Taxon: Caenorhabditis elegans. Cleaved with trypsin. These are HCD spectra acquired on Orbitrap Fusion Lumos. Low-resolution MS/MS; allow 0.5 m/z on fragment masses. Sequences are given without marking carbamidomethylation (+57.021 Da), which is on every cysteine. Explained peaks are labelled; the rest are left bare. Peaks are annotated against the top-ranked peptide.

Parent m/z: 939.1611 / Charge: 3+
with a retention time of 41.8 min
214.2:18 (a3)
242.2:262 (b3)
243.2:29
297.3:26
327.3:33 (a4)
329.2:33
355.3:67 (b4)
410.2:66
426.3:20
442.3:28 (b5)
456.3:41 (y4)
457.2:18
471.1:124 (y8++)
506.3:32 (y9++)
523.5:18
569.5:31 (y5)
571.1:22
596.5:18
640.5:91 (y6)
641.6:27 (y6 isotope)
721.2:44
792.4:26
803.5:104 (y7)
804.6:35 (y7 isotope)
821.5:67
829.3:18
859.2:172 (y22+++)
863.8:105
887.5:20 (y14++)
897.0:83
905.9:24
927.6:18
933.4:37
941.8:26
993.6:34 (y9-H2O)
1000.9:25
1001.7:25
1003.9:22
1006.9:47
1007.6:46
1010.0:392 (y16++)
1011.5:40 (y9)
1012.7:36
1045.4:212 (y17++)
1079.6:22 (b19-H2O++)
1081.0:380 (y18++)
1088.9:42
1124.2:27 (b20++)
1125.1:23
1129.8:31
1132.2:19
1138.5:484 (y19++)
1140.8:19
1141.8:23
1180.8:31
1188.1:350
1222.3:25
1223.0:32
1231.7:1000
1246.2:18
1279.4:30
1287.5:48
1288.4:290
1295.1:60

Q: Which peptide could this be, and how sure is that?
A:
1. GAIISVDAAPFRQWYEAHYALPLAR | high

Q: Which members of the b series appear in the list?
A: b3, b4, b5 and b20.